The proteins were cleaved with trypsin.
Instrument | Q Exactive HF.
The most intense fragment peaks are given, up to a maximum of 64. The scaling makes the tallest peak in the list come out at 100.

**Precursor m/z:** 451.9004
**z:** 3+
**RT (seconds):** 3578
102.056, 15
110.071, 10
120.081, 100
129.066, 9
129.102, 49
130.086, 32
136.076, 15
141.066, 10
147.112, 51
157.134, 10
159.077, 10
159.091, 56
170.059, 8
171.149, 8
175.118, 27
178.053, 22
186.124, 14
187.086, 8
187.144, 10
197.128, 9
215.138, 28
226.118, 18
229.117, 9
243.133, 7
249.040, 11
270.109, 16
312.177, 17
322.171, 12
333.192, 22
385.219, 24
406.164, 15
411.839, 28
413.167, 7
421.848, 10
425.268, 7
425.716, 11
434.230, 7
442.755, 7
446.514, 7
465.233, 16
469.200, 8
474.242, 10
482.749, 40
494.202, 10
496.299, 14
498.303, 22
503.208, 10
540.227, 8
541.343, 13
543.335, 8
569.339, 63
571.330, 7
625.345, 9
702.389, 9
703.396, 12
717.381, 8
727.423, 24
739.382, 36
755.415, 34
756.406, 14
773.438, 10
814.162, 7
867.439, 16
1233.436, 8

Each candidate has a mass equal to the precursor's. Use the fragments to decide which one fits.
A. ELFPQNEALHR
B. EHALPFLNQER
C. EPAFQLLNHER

A fits best. For the b and y ions, the match counts are 8 for A, 2 for B and 1 for C.

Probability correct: 99%
Matched peaks: 175.118 y1 | 312.177 y2 | 496.299 y4 | 625.345 y5 | 739.382 y6 | 867.439 y7 | 482.749 y8++ | 322.171 y8+++ | 243.133 b2 | 425.716 y7-NH3++ | 474.242 y8-NH3++ | 102.056 a1 | 215.138 a2 | 469.200 PQNE internal | 110.071 imm(H) | 120.081 imm(F)